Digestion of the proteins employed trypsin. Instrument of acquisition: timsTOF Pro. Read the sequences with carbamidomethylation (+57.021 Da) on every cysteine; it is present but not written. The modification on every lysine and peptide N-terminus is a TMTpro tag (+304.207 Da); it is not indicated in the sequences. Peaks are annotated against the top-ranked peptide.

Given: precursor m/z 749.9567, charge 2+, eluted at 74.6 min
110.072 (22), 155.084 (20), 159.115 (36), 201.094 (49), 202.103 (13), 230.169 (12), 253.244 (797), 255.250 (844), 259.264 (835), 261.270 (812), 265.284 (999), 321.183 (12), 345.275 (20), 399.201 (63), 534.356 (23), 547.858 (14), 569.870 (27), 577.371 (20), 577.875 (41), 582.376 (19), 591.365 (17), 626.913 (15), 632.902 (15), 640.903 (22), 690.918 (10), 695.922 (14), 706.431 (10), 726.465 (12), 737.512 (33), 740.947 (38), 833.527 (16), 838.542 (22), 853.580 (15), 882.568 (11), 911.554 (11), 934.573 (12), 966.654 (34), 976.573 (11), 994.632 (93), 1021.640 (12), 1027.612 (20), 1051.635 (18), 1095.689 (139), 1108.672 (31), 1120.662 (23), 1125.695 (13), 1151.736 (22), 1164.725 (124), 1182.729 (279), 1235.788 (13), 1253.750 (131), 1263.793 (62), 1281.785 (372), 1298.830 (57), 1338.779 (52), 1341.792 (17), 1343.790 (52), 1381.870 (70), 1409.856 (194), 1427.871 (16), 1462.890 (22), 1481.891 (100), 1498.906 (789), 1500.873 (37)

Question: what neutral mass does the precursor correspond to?
1497.899 Da, the result of (m/z minus 1.00728) times 2.

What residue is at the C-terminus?
The residue is alanine (A).

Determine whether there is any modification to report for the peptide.
Negative.

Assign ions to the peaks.
737.512 b(1)
740.947 parent-H2O²⁺
853.580 a(3)
966.654 a(4)
994.632 b(4)
1095.689 b(5)
1164.725 b(6)-H2O
1182.729 b(6)
1263.793 b(7)-H2O
1281.785 b(7)
1409.856 b(8)
1498.906 parent

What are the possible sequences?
{"KGSITSVQA": "probable, 95%"}

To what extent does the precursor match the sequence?
The calculated m/z equals 749.9579; accordingly, the error equals -1.6 ppm.

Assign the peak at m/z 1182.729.
m/z 1182.729: b(6), the first 6 residues (KGSITS), charge 1+.